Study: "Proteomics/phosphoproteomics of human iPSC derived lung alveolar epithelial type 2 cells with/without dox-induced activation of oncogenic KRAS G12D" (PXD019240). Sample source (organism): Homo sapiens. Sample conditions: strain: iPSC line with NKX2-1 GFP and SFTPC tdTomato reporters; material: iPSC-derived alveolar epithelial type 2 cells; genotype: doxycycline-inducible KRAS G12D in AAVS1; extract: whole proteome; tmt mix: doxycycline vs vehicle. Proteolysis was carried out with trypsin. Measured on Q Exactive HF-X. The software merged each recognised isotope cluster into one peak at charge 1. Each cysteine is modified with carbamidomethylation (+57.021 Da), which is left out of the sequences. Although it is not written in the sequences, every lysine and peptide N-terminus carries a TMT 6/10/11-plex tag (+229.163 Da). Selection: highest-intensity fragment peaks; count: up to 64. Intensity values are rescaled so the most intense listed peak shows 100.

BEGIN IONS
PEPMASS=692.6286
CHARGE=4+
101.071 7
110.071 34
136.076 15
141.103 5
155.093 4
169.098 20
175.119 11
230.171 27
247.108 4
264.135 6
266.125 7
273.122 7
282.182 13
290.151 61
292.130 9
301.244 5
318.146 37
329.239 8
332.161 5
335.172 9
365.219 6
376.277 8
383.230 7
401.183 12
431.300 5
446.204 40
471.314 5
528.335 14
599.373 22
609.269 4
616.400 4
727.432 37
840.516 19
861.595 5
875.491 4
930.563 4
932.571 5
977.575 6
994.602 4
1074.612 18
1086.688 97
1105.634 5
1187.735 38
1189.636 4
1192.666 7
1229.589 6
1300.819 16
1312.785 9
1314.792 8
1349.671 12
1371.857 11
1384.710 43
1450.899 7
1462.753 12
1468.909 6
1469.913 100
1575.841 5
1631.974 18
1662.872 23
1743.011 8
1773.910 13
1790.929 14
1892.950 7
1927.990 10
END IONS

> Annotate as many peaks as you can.
immonium Q 101.071
immonium H 110.071
y1 175.119
whole tag 230.171
a1 301.244
b1 329.239
b3 471.314
b4 528.335
b5 599.373
b6 727.432
b7 840.516
b8 977.575
y7 1074.612
b9 1105.634
y8 1189.636
b10 1192.666
y9 1349.671
y10 1462.753
y11 1575.841
y12 1662.872
y13-NH3 1773.910
y13 1790.929
y14 1927.990

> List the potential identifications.
  VAAGAQIHQSLLCDNAEVKER - confident, 99%

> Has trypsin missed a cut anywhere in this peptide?
Missed cleavage count: 1; located after K19.

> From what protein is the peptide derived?
Translation initiation factor eIF2B subunit epsilon (EIF2B5, Q13144), residues 402 to 422.